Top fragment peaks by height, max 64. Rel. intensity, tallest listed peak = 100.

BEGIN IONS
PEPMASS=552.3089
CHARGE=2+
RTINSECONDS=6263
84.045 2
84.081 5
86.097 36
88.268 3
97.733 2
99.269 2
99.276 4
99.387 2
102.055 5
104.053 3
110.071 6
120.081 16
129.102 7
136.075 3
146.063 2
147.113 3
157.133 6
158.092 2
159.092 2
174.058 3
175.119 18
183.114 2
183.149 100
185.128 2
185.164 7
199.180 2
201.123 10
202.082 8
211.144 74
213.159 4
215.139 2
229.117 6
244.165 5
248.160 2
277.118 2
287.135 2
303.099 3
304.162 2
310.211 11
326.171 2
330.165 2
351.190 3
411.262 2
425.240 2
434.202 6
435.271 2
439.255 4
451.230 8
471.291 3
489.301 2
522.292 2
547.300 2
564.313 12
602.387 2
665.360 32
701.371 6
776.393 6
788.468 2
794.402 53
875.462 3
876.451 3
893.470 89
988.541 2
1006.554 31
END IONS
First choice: PLVETIFER
ID confidence: 90%
Competing matches: IPLSEEFLR (confidence 5%)
Modifications: none
Calculated monoisotopic mass: 1102.6023 Da
Mass error: +0.9 ppm
Explained intensity: 85%
Backbone bonds with an ion: 8 of 8
Measured neutral mass: 1102.603 Da
Order not shown by the fragments: none
Fragment annotation under the best match:
* 84.045 = imm E-H2O
* 86.097 = imm L/I
* 102.055 = imm E
* 120.081 = imm F
* 158.092 = y1-NH3
* 175.119 = y1
* 183.149 = a2
* 185.164 = internal LV-CO
* 201.123 = internal VE-CO
* 211.144 = b2
* 213.159 = internal LV
* 215.139 = internal TI
* 229.117 = internal VE
* 277.118 = internal FE
* 287.135 = y2-NH3
* 304.162 = y2
* 310.211 = b3
* 330.165 = internal VET
* 411.262 = a4
* 434.202 = y3-NH3
* 439.255 = b4
* 451.230 = y3
* 522.292 = b5-H2O
* 564.313 = y4
* 665.360 = y5
* 776.393 = y6-H2O
* 794.402 = y6
* 875.462 = y7-H2O
* 876.451 = y7-NH3
* 893.470 = y7
* 988.541 = y8-H2O
* 1006.554 = y8

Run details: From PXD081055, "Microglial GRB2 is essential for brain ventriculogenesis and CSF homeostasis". The sample under study is from Mus musculus. Recorded for this sample: material: whole brain; genotype: wild type (Grb2 fl/fl control). Digested with trypsin. Setup: Q Exactive Plus, HCD.